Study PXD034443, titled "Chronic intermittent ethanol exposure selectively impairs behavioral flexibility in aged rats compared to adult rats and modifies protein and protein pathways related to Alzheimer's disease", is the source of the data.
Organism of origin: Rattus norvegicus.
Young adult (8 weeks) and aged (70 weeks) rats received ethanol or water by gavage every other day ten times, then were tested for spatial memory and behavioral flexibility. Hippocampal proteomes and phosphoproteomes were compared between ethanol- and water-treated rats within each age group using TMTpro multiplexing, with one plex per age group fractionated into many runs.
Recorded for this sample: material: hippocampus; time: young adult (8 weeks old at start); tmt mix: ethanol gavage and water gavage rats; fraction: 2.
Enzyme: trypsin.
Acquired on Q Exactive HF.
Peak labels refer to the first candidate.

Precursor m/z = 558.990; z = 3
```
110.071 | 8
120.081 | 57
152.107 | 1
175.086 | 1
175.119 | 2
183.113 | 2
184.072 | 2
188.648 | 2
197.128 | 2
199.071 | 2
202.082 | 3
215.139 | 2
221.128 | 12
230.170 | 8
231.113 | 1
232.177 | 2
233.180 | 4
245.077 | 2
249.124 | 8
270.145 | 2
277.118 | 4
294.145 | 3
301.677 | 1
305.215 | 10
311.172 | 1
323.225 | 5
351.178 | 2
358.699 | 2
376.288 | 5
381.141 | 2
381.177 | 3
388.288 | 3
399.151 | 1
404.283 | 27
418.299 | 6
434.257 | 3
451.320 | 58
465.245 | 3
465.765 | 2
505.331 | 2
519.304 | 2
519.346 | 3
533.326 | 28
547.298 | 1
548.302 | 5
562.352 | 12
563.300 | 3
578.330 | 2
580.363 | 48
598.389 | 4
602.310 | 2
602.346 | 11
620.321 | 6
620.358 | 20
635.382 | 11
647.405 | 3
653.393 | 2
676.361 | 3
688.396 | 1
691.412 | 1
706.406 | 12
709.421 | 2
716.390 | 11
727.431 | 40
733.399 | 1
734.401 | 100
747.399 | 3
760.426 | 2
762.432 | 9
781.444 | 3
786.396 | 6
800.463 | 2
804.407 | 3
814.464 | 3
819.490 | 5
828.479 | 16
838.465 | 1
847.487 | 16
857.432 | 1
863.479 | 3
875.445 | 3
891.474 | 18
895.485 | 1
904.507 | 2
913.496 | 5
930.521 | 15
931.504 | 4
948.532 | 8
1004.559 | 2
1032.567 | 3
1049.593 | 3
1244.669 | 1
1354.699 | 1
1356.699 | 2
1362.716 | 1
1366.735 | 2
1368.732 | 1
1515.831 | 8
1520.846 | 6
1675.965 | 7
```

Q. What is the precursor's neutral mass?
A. In daltons, 1673.948, from (m/z − 1.00728) × 3.

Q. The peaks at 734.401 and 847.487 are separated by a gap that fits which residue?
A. The residue matching the gap of 113.086 is leucine or isoleucine (L/I), residue mass 113.084.

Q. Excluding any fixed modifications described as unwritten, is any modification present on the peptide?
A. Yes, as follows: a TMTpro tag on the N-terminus and a TMTpro tag on K9.

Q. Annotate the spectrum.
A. 734.40 [b4+], 451.32 [y1+], 120.08 [imm F], 580.36 [y2+], 727.43 [y3+], 533.33 [b2+], 404.28 [b1+], 620.36 [b3+], 847.49 [b5+], 828.48 [y4+], 930.52 [b6-H2O+], 221.13 [internal TF-CO], 562.35 [y2-H2O+], 706.41 [a4+], 602.35 [b3-H2O+], 716.39 [b4-H2O+], 305.22 [whole tag], 948.53 [b6+], 249.12 [internal TF], 376.29 [a1+], 819.49 [a5+], 931.50 [b6-NH3+], 277.12 [internal FE], 202.08 [internal SN], 519.30 [y6-H2O++], 505.33 [a2+], 197.13 [internal LT-H2O], 215.14 [internal LT], 184.07 [internal SN-H2O], 709.42 [y3-H2O+], 231.11 [internal TF-H2O]

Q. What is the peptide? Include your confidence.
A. {"[TMTpro]-VESNLTFEK[TMTpro]": "near certain"}

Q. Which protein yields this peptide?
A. Serpin family B member 9 (Serpinb9, A0A8I6A0T8), residues 264 to 272.